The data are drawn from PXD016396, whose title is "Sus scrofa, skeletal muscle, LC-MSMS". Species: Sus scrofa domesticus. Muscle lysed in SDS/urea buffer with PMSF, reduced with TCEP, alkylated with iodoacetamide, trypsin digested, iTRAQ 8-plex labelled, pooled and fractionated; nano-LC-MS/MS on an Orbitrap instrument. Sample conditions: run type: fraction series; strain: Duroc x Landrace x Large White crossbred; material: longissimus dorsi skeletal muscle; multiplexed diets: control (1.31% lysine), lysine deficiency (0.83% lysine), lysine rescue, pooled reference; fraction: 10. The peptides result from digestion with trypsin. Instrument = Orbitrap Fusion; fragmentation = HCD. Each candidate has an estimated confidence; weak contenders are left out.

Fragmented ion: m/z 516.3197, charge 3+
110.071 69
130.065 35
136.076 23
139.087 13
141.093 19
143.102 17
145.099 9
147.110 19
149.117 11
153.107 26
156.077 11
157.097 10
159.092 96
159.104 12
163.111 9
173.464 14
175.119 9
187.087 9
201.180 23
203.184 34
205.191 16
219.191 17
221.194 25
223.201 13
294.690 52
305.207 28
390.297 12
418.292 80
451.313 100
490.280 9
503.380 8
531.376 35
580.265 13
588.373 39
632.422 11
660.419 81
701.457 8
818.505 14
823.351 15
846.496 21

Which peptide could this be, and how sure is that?
(+304.21)-LLEWLHK(+304.21) - near certain, 99%

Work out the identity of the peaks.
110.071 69 imm(H)
130.065 35 unknown
136.076 23 unknown
139.087 13 unknown
141.093 19 unknown
143.102 17 unknown
145.099 9 unknown
147.110 19 unknown
149.117 11 unknown
153.107 26 unknown
156.077 11 unknown
157.097 10 unknown
159.092 96 imm(W)
159.104 12 unknown
163.111 9 unknown
173.464 14 unknown
175.119 9 unknown
187.087 9 unknown
201.180 23 unknown
203.184 34 unknown
205.191 16 unknown
219.191 17 unknown
221.194 25 unknown
223.201 13 unknown
294.690 52 y2^2
305.207 28 unknown
390.297 12 a1
418.292 80 b1
451.313 100 y1
490.280 9 unknown
503.380 8 a2
531.376 35 b2
580.265 13 unknown
588.373 39 y2
632.422 11 a3
660.419 81 b3
701.457 8 y3
818.505 14 a4
823.351 15 unknown
846.496 21 b4